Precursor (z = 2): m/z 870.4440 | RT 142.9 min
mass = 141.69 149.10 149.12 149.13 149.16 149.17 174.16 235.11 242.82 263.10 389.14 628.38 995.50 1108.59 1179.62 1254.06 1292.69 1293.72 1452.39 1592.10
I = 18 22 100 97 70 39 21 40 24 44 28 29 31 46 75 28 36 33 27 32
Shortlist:
- DFGQLALELLDQSYK	0.90
Monoisotopic mass: 1738.8778 Da
Precursor mass error: -2.5 ppm
Intensity explained: 32%
Bonds covered: 5 of 14
Species: Homo sapiens
Order not shown by the fragments: D1-F2, G3-Q4, E8-K15
Interpreted peaks:
- 235.11: a2
- 263.10: b2
- 995.50: y8
- 1108.59: y9
- 1179.62: y10
- 1292.69: y11

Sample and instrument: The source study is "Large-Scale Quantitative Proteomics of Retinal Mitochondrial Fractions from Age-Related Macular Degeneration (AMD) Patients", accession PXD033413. Organism: Homo sapiens. Recorded for this sample: material: retinal pigment epithelium, organelle-enriched fraction; clinical group: early AMD (Minnesota Grading System stage 2). Protease: trypsin. Instrument | Orbitrap Fusion Lumos.